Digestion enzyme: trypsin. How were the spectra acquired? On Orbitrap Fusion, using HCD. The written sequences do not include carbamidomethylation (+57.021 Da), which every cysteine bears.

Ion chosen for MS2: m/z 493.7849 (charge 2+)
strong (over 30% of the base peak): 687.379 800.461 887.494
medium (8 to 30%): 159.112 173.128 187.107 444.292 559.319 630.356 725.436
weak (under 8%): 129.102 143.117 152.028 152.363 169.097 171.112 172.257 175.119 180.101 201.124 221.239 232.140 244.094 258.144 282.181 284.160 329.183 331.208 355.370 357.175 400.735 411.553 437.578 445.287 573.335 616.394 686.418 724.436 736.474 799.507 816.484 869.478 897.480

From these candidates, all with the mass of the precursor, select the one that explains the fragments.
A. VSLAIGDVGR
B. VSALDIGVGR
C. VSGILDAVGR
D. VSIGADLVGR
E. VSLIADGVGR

D
A count of matched b and y ions gives 8 for A, 8 for B, 8 for C, 11 for D and 8 for E.

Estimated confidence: 0.99
Fragment ions: y7 at 687.379, y9 at 887.494, y8 at 800.461, y6 at 630.356, y5 at 559.319, y4 at 444.292, b2 at 187.107, a2 at 159.112, internal SI-CO at 173.128, internal IG at 171.112, y3 at 331.208, internal SI at 201.124, b3-H2O at 282.181, y8++ at 400.735, y2 at 232.140, y9-H2O at 869.478, y1 at 175.119, internal IGAD at 357.175, internal SIG at 258.144, internal SIGA at 329.183, internal IG-CO at 143.117, b2-H2O at 169.097, internal GAD at 244.094